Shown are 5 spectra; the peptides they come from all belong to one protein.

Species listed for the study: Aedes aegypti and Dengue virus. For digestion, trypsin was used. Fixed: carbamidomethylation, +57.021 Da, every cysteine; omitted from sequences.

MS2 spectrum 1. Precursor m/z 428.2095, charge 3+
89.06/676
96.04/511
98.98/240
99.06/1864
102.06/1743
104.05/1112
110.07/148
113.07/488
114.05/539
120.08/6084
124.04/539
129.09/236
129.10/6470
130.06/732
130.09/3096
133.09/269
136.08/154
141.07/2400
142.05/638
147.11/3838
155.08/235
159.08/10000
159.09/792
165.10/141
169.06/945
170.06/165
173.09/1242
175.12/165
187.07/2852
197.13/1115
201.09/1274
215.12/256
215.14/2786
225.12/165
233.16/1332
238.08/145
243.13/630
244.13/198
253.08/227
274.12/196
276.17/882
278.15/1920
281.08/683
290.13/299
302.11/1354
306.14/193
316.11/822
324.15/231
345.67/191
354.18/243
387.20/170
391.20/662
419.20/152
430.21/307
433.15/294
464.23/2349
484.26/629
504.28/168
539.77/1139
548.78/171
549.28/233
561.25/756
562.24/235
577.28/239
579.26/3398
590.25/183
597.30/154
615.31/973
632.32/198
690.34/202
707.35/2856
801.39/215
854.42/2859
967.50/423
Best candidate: DAELFKDWMK - confident
Explained peaks: [(159.08, "a2"), (129.10, "y1-18"), (120.08, "Imm-F"), (147.11, "y1"), (579.26, "y4"), (130.09, "y1-17"), (854.42, "y6"), (707.35, "y5"), (187.07, "b2"), (215.14, "int. EL-28"), (464.23, "y3"), (278.15, "y2"), (102.06, "Imm-E"), (302.11, "int. DW"), (201.09, "int. AE"), (173.09, "int. AE-28"), (539.77, "y8-18^2"), (104.05, "Imm-M"), (169.06, "b2-18"), (276.17, "int. FK"), (316.11, "b3"), (159.09, "Imm-W"), (561.25, "y4-18"), (391.20, "int. FKD"), (243.13, "int. EL"), (484.26, "y7^2"), (967.50, "y7"), (430.21, "int. KDW"), (290.13, "y4^2"), (433.15, "int. DWM"), (354.18, "y5^2"), (577.28, "int. FKDW"), (562.24, "y4-17"), (244.13, "int. KD"), (274.12, "int. DW-28"), (345.67, "y5-17^2"), (548.78, "y8^2"), (504.28, "int. LFKD"), (225.12, "int. EL-18"), (419.20, "y6-17^2")]

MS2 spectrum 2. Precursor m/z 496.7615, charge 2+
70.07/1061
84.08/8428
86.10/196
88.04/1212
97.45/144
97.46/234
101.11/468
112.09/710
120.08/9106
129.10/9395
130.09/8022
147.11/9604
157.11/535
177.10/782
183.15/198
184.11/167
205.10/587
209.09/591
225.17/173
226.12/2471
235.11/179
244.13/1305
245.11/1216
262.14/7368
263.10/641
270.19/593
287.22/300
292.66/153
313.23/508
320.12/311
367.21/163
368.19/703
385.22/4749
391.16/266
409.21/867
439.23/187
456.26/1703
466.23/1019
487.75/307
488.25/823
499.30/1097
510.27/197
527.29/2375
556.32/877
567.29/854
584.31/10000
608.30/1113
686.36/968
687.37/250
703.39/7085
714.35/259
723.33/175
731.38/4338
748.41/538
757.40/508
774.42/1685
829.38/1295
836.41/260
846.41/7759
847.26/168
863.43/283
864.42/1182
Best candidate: RLDAAGFDK - confident
Explained peaks: [(584.31, "b6"), (147.11, "y1"), (129.10, "y1-18"), (120.08, "Imm-F"), (84.08, "Imm-K-17"), (130.09, "y1-17"), (846.41, "b8"), (262.14, "y2"), (703.39, "a7"), (385.22, "b3"), (731.38, "b7"), (527.29, "b5"), (456.26, "b4"), (244.13, "y2-18"), (829.38, "b8-17"), (245.11, "y2-17"), (88.04, "Imm-D"), (608.30, "y6"), (499.30, "a5"), (466.23, "y4"), (556.32, "a6"), (409.21, "y3"), (567.29, "b6-17"), (488.25, "precursor-17^2"), (177.10, "int. GF-28"), (112.09, "Imm-R-17"), (368.19, "b3-17"), (263.10, "int. FD"), (270.19, "b2"), (205.10, "int. GF"), (101.11, "Imm-K"), (320.12, "int. GFD"), (487.75, "precursor-18^2"), (391.16, "int. AGFD"), (836.41, "y8"), (714.35, "b7-17"), (86.10, "Imm-L/I"), (439.23, "b4-17"), (235.11, "int. FD-28"), (723.33, "y7"), (367.21, "b3-18"), (292.66, "b6^2")]

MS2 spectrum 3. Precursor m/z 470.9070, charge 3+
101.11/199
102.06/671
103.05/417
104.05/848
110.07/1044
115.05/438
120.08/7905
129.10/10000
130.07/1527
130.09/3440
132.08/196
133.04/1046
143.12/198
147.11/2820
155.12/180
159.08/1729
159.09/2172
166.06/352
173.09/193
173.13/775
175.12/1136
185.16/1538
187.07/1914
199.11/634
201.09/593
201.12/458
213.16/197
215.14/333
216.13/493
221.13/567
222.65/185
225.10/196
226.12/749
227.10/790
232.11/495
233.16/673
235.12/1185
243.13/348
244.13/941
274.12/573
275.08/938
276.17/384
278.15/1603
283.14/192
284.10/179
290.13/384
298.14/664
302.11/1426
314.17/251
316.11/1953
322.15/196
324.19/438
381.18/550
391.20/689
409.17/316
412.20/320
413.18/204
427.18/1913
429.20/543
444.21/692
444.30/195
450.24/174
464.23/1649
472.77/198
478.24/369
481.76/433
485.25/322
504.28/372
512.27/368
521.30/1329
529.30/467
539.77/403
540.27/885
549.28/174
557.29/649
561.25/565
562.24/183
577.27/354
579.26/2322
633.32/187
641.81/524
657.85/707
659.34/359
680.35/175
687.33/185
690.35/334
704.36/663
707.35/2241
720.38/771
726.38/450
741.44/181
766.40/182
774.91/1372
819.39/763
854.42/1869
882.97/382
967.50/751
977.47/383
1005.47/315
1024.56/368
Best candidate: KDAELFKDWMK - confident
Explained peaks: [(129.10, "y1-18"), (120.08, "Imm-F"), (130.09, "y1-17"), (147.11, "y1"), (579.26, "y4"), (707.35, "y5"), (159.09, "Imm-W"), (316.11, "int. DAE"), (187.07, "int. DA"), (427.18, "b4-17"), (854.42, "y6"), (159.08, "int. DA-28"), (464.23, "y3"), (278.15, "y2"), (302.11, "int. DW"), (244.13, "b2"), (540.27, "b5-17"), (104.05, "Imm-M"), (227.10, "b2-17"), (967.50, "y7"), (226.12, "b2-18"), (444.21, "b4"), (391.20, "int. FKD"), (102.06, "Imm-E"), (298.14, "b3-17"), (704.36, "b6"), (557.29, "b5"), (201.09, "int. AE"), (274.12, "int. DW-28"), (561.25, "y4-18"), (429.20, "int. DAEL"), (641.81, "y10^2"), (216.13, "a2"), (529.30, "a5"), (539.77, "y8-18^2"), (290.13, "y4^2"), (276.17, "int. FK"), (504.28, "int. LFKD"), (577.27, "int. FKDW"), (243.13, "int. EL"), (215.14, "int. EL-28"), (314.17, "int. AEL"), (101.11, "a1"), (173.09, "int. AE-28"), (687.33, "b6-17")]

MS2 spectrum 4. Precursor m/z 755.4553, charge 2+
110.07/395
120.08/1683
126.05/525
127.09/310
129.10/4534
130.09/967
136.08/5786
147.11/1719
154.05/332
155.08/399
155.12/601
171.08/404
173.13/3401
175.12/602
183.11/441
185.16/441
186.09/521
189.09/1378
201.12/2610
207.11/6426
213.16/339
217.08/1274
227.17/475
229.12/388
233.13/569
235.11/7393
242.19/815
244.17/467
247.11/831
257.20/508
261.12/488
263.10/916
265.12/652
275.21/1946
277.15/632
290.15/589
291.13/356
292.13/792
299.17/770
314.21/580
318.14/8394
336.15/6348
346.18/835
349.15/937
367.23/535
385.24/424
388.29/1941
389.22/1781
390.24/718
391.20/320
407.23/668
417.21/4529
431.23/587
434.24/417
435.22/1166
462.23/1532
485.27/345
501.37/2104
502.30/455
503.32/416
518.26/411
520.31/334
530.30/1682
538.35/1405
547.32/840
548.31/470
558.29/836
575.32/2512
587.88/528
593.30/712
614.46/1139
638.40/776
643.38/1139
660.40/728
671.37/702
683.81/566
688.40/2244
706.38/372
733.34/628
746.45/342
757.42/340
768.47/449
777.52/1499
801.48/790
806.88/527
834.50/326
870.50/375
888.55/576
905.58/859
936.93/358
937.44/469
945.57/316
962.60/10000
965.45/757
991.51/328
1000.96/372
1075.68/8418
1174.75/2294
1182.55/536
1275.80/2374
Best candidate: AYTVLGQYLLLKK - confident
Explained peaks: [(962.60, "y8"), (1075.68, "y9"), (318.14, "b3-18"), (235.11, "b2"), (207.11, "a2"), (336.15, "b3"), (136.08, "Imm-Y"), (129.10, "y1-18"), (417.21, "b4-18"), (173.13, "int. TV-28"), (201.12, "int. TV"), (1275.80, "y11"), (1174.75, "y10"), (501.37, "y4"), (275.21, "y2"), (388.29, "y3"), (147.11, "y1"), (530.30, "b5-18"), (462.23, "int. LGQY"), (777.52, "y6"), (538.35, "y9^2"), (435.22, "b4"), (614.46, "y5"), (130.09, "y1-17"), (349.15, "int. GQY"), (905.58, "y7"), (247.11, "int. YT-18"), (242.19, "int. LK"), (292.13, "int. QY"), (638.40, "y11^2"), (299.17, "int. LGQ"), (390.24, "int. YLL"), (407.23, "a4"), (265.12, "int. YT"), (277.15, "int. YL"), (314.21, "int. TVL"), (888.55, "y7-17"), (587.88, "y10^2"), (186.09, "int. GQ"), (257.20, "y2-18"), (227.17, "int. LL"), (185.16, "int. VL-28"), (183.11, "int. TV-18"), (503.32, "int. YLLL"), (746.45, "precursor-18^2"), (213.16, "int. VL"), (945.57, "y8-17")]

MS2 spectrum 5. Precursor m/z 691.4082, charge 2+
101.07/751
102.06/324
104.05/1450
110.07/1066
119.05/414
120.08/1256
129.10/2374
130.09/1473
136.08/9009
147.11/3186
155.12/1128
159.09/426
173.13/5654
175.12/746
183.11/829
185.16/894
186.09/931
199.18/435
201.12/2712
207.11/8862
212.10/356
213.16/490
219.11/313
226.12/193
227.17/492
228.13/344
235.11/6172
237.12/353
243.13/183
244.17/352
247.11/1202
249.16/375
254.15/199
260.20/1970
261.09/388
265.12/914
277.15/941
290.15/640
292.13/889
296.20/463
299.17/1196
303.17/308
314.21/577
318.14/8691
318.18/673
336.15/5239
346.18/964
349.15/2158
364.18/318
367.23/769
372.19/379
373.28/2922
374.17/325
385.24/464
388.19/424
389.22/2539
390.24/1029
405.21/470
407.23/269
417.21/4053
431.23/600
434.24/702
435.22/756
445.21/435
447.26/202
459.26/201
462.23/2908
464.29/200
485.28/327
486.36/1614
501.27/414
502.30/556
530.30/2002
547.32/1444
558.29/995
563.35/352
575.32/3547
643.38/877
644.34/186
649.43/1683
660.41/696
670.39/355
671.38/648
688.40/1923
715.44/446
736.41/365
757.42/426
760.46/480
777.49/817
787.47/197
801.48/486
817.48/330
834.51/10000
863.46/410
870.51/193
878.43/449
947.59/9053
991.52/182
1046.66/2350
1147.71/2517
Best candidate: AYTVLGQYLLLK - confident
Explained peaks: [(834.51, "y7"), (947.59, "y8"), (136.08, "Imm-Y"), (207.11, "a2"), (318.14, "b3-18"), (235.11, "b2"), (173.13, "int. TV-28"), (336.15, "b3"), (417.21, "b4-18"), (147.11, "y1"), (373.28, "y3"), (462.23, "int. LGQY"), (201.12, "int. TV"), (1147.71, "y10"), (129.10, "y1-18"), (1046.66, "y9"), (349.15, "int. GQY"), (530.30, "b5-18"), (260.20, "y2"), (649.43, "y5"), (486.36, "y4"), (130.09, "y1-17"), (247.11, "int. YT-18"), (299.17, "int. LGQ"), (390.24, "int. YLL"), (346.18, "int. YTV-18"), (277.15, "int. YL"), (186.09, "int. GQ"), (265.12, "int. YT"), (185.16, "int. VL-28"), (292.13, "int. QY"), (183.11, "int. TV-18"), (777.49, "y6"), (435.22, "b4"), (101.07, "Imm-Q"), (314.21, "int. TVL"), (227.17, "int. LL"), (213.16, "int. VL"), (760.46, "y6-17"), (405.21, "int. QYL"), (296.20, "int. TVL-18"), (878.43, "b8-18"), (199.18, "int. LL-28"), (249.16, "int. YL-28"), (237.12, "int. YT-28"), (817.48, "y7-17"), (364.18, "int. YTV"), (407.23, "a4"), (991.52, "b9-18")]

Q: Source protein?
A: Barrier-to-autointegration factor-like protein (AaeL_AAEL008692, Q16Y17, Aedes aegypti).

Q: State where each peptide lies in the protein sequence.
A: RLDAAGFDK (34-42), AYTVLGQYLLLK (43-54), AYTVLGQYLLLKK (43-55), KDAELFKDWMK (55-65), DAELFKDWMK (56-65).

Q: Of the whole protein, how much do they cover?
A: 32 of 90 amino acid residues (36%).